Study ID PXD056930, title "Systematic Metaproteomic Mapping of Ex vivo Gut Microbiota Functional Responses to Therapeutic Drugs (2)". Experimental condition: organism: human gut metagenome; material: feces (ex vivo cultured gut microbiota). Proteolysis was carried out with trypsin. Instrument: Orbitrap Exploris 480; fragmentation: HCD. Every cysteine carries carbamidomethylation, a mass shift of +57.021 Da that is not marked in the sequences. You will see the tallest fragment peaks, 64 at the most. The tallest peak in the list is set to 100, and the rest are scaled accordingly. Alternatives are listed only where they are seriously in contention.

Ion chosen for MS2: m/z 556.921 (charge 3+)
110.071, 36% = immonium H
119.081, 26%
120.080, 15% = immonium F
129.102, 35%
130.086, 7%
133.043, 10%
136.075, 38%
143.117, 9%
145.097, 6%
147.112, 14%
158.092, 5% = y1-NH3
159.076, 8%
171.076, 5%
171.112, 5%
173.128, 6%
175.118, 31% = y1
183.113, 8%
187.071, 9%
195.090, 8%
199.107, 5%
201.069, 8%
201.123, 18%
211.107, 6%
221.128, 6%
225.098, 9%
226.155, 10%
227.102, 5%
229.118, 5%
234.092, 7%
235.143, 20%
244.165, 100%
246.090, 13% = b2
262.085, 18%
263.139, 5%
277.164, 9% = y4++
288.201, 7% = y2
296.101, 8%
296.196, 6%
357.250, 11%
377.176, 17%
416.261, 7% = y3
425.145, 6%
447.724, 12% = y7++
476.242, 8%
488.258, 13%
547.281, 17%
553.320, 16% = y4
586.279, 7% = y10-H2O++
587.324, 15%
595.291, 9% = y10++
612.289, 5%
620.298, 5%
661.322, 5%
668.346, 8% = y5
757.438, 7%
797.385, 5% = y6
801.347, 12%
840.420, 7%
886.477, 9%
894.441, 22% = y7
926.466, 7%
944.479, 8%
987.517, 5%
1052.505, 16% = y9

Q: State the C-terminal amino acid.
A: Arginine, R.

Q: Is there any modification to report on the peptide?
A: No reportable modification.

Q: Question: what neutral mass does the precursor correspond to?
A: It comes to 1667.741 Da, via (m/z − 1.00728) × 3.

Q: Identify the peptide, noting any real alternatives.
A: MNFSHGTPEDHQLR
How sure: almost certain

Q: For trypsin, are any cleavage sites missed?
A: Count: 0.